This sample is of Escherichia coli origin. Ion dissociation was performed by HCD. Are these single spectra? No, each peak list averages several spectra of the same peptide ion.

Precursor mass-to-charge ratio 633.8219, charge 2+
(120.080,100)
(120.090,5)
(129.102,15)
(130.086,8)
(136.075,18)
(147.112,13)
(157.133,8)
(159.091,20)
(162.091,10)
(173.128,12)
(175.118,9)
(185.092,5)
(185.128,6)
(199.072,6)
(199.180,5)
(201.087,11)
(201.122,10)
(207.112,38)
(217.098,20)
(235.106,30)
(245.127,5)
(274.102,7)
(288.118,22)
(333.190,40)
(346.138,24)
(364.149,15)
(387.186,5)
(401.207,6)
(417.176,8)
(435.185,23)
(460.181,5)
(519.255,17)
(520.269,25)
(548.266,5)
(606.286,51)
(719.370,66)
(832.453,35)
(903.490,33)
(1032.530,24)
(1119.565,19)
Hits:
#1 FSEAIISGEWK [confident]
Elemental formula: C59H87N13O18
Explained intensity: 92%
Taxon: Escherichia coli
Residues the ladder does not order: G8-E9
Interpreted peaks:
imm(F)	120.08
y(1)-H2O	129.10
y(1)-NH3	130.09
y(1)	147.11
internal AI-CO	157.13
imm(W)	159.09
internal IS-CO	173.13
internal AI	185.13
internal EA	201.09
internal IS	201.12
a(2)	207.11
b(2)-H2O	217.10
b(2)	235.11
internal SGE	274.10
internal SEA	288.12
y(2)	333.19
b(3)-H2O	346.14
b(3)	364.15
internal ISGE	387.19
internal SEAI	401.21
b(4)-H2O	417.18
b(4)	435.19
internal SGEW	460.18
y(4)	519.26
a(5)	520.27
b(5)	548.27
y(5)	606.29
y(6)	719.37
y(7)	832.45
y(8)	903.49
y(9)	1032.53
y(10)	1119.57